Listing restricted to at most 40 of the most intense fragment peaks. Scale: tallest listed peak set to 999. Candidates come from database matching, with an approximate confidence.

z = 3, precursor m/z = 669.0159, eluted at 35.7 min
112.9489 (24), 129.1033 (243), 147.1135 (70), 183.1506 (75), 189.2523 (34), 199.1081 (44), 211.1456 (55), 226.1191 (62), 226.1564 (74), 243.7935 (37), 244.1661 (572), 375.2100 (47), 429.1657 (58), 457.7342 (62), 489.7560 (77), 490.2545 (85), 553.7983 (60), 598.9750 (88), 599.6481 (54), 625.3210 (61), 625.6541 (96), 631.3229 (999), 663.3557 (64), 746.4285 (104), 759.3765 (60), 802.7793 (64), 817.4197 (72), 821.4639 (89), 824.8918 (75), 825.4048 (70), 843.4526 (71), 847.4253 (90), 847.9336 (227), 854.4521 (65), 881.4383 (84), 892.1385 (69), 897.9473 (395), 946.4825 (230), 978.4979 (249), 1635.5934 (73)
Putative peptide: LPTDN[+0.9840]QTKKPETYLMPK (0.60) / LPTDNQ[+0.9840]TKKPETYLMPK (0.40)
Matched peaks, assuming the first:
112.9489 24 ?
129.1033 243 y1-H2O
147.1135 70 y1
183.1506 75 a2
189.2523 34 ?
199.1081 44 internal PT
211.1456 55 b2
226.1191 62 ?
226.1564 74 y2-H2O
243.7935 37 ?
244.1661 572 y2
375.2100 47 y3
429.1657 58 internal PTDN[+0.9840]
457.7342 62 ?
489.7560 77 y8++
490.2545 85 y8++ isotope
553.7983 60 y9++
598.9750 88 y15+++
599.6481 54 ?
625.3210 61 ?
625.6541 96 ?
631.3229 999 y16+++
663.3557 64 ?
746.4285 104 ?
759.3765 60 b13++
802.7793 64 ?
817.4197 72 ?
821.4639 89 ?
824.8918 75 ?
825.4048 70 ?
843.4526 71 ?
847.4253 90 y14++
847.9336 227 ?
854.4521 65 ?
881.4383 84 y7
892.1385 69 ?
897.9473 395 y15++
946.4825 230 y16++
978.4979 249 y8
1635.5934 73 ?

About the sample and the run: Taxon: Homo sapiens. Protease for the digest: trypsin. The technique used to fragment the peptides was HCD.